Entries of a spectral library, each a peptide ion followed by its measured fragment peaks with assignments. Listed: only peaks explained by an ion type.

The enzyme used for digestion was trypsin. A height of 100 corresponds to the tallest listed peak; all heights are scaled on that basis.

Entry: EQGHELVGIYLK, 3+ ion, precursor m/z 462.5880
147.12	17	y1
240.10	10	b2-H2O
242.19	6	y2-H2O
260.20	25	y2
324.13	18	internal-GHE
334.18	24	internal-GIY
423.26	28	y3
434.18	51	b4-H2O
435.16	12	b4-NH3
437.21	5	internal-GHEL
452.19	4	b4
536.33	5	y4
563.21	100	b5-H2O
581.22	7	b5
593.36	30	y5
676.30	36	b6-H2O
692.43	10	y6
775.37	3	b7-H2O
Est. probability: 0.99

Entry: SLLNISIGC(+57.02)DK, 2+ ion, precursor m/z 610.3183
173.13	100	a2
183.12	13	b2-H2O
201.13	52	b2
258.15	6	internal-SIG
262.15	14	y2
296.20	7	b3-H2O
297.16	19	internal-NIS-H2O
314.21	9	b3
315.17	6	internal-NIS
333.09	13	internal-GC(+57.02)D
410.24	8	b4-H2O
411.23	10	b4-NH3
422.17	20	y3
446.17	6	internal-IGC(+57.02)D
479.19	56	y4
541.32	7	b5
592.26	16	y5
679.30	51	y6
792.39	15	y7
889.38	7	y8-NH3
906.43	12	y8
1019.53	6	y9
Est. probability: 0.99